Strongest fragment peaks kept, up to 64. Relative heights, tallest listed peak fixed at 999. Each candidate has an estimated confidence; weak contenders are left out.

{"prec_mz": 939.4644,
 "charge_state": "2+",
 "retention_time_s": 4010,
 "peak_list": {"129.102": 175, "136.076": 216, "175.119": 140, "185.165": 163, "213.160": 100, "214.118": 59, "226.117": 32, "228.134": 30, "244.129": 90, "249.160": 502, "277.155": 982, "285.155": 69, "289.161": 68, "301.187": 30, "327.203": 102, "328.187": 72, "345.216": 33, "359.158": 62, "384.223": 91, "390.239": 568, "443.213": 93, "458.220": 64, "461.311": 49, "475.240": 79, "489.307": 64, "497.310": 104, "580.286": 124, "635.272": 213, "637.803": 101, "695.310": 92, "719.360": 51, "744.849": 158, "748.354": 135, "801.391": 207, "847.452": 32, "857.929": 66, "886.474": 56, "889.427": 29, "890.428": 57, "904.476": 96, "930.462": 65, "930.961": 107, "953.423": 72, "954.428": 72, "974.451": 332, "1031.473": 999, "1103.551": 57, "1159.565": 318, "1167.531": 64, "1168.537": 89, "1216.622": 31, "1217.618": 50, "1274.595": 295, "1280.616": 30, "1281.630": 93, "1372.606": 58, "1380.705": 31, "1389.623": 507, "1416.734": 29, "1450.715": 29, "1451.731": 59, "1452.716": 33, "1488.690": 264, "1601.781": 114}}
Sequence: YLLVDDKGPEIC[+57.0215]WNR, 99%
Mods: carbamidomethylation on C12
Source protein: Amino acid adenyltransferase (MXAN_4305, Q1D4E3)
Protein positions: 122-136
Residues whose order the peaks leave open: P9-E10
Fragment assignments:
- 136.076: imm Y
- 175.119: y(1)
- 185.165: int. LV-CO
- 213.160: int. LV
- 244.129: int. DK
- 249.160: a(2)
- 277.155: b(2)
- 289.161: y(2)
- 328.187: int. LVD
- 359.158: int. DDK
- 390.239: b(3)
- 443.213: int. LVDD
- 461.311: a(4)
- 475.240: y(3)
- 489.307: b(4)
- 580.286: y(9)++
- 635.272: y(4)
- 637.803: y(10)++
- 695.310: y(11)++
- 719.360: b(6)
- 744.849: y(12)++
- 748.354: y(5)
- 801.391: y(13)++
- 847.452: b(7)
- 857.929: y(14)++
- 886.474: b(8)-H2O
- 904.476: b(8)
- 930.462: parent-H2O++
- 930.961: parent-H2O++ 13C
- 974.451: y(7)
- 1031.473: y(8)
- 1159.565: y(9)
- 1274.595: y(10)
- 1372.606: y(11)-NH3
- 1389.623: y(11)
- 1488.690: y(12)
- 1601.781: y(13)

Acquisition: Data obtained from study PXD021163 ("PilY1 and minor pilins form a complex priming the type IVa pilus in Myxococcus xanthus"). Species of origin: Myxococcus xanthus DK 1622. The sample: strain: DK1622 derivative. Protein cleavage by trypsin. The measurements were made on Q Exactive.